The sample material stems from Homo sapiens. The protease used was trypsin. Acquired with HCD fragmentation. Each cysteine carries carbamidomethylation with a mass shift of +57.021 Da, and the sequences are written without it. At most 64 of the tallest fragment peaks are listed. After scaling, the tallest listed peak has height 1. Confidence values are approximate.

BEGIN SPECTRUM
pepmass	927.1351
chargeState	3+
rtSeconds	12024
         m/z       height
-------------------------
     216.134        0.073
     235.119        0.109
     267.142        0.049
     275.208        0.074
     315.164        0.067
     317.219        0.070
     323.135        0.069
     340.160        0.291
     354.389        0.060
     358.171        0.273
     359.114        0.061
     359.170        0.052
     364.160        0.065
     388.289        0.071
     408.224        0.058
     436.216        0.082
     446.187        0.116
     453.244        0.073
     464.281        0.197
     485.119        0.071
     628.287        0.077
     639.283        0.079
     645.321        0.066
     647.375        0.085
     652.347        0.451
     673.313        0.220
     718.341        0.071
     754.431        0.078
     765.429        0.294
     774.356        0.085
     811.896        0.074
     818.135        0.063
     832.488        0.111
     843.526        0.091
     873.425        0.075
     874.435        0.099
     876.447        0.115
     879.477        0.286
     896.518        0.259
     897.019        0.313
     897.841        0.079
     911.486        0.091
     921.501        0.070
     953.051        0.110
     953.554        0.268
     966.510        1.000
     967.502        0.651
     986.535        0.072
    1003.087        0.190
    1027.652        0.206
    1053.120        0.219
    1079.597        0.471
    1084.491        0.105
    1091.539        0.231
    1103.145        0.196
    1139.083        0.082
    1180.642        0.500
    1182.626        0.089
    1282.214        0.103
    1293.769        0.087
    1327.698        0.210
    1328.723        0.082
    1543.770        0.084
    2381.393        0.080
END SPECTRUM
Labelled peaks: 235.119: int(PH); 315.164: int(ISN); 317.219: y3+; 340.160: b3-H2O+; 358.171: b3+; 364.160: int(PHE); 453.244: b4-H2O+; 464.281: y4+; 639.283: int(PHEFQ); 652.347: y6+; 718.341: b13-NH3++; 765.429: y7+; 879.477: y8+; 966.510: y9+; 1079.597: y10+; 1091.539: b9-H2O+; 1180.642: y11+; 1327.698: y12+
Possible peptides:
1. (+43.01)-EGKLQPHEFQGGTFTISNLGMFGIK - 0.85
Modifications: carbamylation on the N-terminus; Formula: C125H191N33O37S; Theoretical neutral mass: 2778.3799 Da; Intensity explained: 46%; Bonds covered: 10 of 24; Source protein: Dihydrolipoyllysine-residue acetyltransferase component of pyruvate dehydrogenase complex, mitochondrial (DLAT, P10515); Position in protein: 550-574; Protein's organism: Homo sapiens; Measured neutral mass: 2778.383 Da; Residues whose order the peaks leave open: E1-K3, L4-T13, G20-M21, G23-K25